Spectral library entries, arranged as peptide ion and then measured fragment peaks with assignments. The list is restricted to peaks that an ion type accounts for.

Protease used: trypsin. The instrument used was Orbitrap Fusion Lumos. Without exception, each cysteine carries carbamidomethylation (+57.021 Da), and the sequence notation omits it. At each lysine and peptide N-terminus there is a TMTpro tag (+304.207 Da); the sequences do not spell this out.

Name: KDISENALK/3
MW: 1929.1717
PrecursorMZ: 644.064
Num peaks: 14
305.2147 27 cleaved tag
369.2632 8 b1 2+
426.7757 69 b2 2+
451.3202 100 y1
483.3187 14 b3 2+
564.4055 25 y2
591.3568 15 b5 2+
638.3869 18 precursor-NH3 3+
648.3756 27 b6 2+
683.8941 32 b7 2+
740.4338 22 b8 2+
749.4825 13 y4
965.5565 13 y6
1078.6422 16 y7
Assignment confidence: firm

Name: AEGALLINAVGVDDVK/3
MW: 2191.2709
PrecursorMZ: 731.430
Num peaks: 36
186.0865 4 int. NA
227.1744 2 int. LL
228.1332 8 int. IN
272.1227 1 int. GVD
285.1546 3 int. NAV
299.1703 5 int. INA
305.2131 2 cleaved tag
341.2169 5 int. LIN
342.1763 2 int. NAVG
376.2502 3 b1
387.1493 3 int. GVDD
412.2536 2 int. LINA
451.3187 48 y1
505.2923 3 b2
550.3867 23 y2
562.3143 4 b3
605.3559 2 a4
633.3508 40 b4
665.4132 18 y3
718.4396 3 a5
728.4238 1 b5-H2O
746.4341 100 b5
762.4288 2 y4-H2O
780.4395 35 y4
831.5231 3 a6
859.5175 85 b6
879.5074 10 y5
918.5183 4 y6-H2O
936.5284 43 y6
972.6016 16 b7
1035.5967 10 y7
1086.6433 6 b8
1106.6344 3 y8
1157.6810 5 b9
1220.6764 3 y9
1256.7493 1 b10
Assignment confidence: firm

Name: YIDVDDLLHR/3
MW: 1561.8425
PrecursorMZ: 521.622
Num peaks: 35
110.0710 8 imm. H
175.1187 22 y1
215.1023 6 int. DV
229.1179 6 int. ID
269.6757 4 y4 2+
294.1668 3 y2-H2O
295.1508 10 y2-NH3
305.2142 11 cleaved tag
312.1772 26 y2
327.1899 3 y5 2+
330.1296 4 int. DVD
344.1449 3 int. DDL
384.7024 4 y6 2+
408.2349 4 y3-NH3
425.2611 40 y3
440.2832 16 a1
468.2779 90 b1
538.3447 34 y4
553.3684 4 a2
581.3617 32 b2
636.3480 3 y5-NH3
653.3717 36 y5
696.3885 100 b3
750.3863 4 y6-H2O
751.3755 5 y6-NH3
768.3985 50 y6
795.4586 4 b4
849.4610 2 y7-H2O
867.4664 10 y7
910.4865 3 b5
965.4761 1 y8-NH3
982.4925 10 y8
1025.5083 14 b6
1095.5778 3 y9
1138.5999 2 b7
Assignment confidence: firm

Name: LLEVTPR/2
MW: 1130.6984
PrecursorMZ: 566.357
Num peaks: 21
175.1183 15 y1
255.1443 67 y2-NH3
272.1707 33 y2
305.2132 20 cleaved tag
356.1906 12 y3-NH3
373.2186 10 y3
390.3030 13 a1
418.2982 51 b1
454.2780 6 y4-H2O
472.2862 72 y4
531.3814 28 b2
557.3501 13 precursor-H2O 2+
601.3284 10 y5
632.4288 10 a3
660.4249 100 b3
714.4122 34 y6
731.4956 7 a4
759.4918 55 b4
832.5398 6 a5
842.5304 8 b5-H2O
860.5399 36 b5
Assignment confidence: firm

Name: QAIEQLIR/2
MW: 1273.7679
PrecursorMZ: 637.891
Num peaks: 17
175.1184 66 y1
271.1746 11 y2-NH3
305.2145 44 cleaved tag
371.1944 12 int. IEQ
401.2869 13 y3
405.2776 12 a1
433.2733 51 b1
504.3084 48 b2
529.3441 100 y4
617.3940 52 b3
629.3809 20 precursor-NH3 2+
746.4354 75 b4
771.4712 23 y6
842.5096 37 y7
874.4911 65 b5
970.5598 16 b6-NH3
987.5790 36 b6
Assignment confidence: firm